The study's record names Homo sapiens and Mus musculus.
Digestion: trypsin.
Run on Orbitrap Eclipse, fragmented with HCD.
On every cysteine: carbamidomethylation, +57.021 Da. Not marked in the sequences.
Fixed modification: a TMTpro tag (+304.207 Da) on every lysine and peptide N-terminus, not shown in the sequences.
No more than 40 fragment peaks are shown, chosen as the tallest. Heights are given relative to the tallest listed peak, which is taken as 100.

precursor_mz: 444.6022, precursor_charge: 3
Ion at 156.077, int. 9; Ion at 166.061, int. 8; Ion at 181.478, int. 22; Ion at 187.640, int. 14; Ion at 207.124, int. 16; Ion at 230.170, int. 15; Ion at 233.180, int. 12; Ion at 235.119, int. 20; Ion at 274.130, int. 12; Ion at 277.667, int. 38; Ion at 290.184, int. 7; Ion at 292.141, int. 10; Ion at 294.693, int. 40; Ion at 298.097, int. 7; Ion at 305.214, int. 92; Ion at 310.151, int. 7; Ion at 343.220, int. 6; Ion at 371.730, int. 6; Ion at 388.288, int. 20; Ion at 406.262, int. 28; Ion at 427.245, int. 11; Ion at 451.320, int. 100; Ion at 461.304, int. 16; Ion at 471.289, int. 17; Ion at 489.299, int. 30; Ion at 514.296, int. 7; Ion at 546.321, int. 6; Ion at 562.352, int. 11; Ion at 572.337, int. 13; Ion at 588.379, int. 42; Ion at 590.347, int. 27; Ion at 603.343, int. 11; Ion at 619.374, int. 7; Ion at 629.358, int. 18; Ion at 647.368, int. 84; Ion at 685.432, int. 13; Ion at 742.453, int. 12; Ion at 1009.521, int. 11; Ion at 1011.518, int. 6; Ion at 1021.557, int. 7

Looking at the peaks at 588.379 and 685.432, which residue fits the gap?
The interval measures 97.053 and matches proline (P), residue mass 97.053.

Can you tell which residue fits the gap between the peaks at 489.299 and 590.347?
Delta = 101.048; match: threonine (T) (residue mass 101.048).

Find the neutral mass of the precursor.
Take the m/z, subtract 1.00728, multiply what remains by 3, and you get 1330.785 Da.

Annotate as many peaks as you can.
  207.12 internal PH-CO
  235.12 internal PH
  292.14 internal GPH
  294.69 y2++
  305.21 tag ion
  343.22 y3++
  371.73 y4++
  451.32 y1+
  461.30 a2+
  471.29 b2-H2O+
  489.30 b2+
  562.35 a3+
  572.34 b3-H2O+
  588.38 y2+
  590.35 b3+
  619.37 a4+
  629.36 b4-H2O+
  647.37 b4+
  685.43 y3+
  742.45 y4+

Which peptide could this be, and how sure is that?
PSTGPHK
How sure: confident

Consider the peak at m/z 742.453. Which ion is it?
The identity of the m/z 742.453 peak is y4+: the last 4 residues (GPHK), charge 1+.

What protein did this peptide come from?
Small ribosomal subunit protein eS4, X isoform (RPS4X, P62701, Homo sapiens), residues 31 to 37; it is shared, with other genes numbering 2.

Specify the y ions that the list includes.
y1, y2, y3 and y4.

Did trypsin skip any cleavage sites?
None present.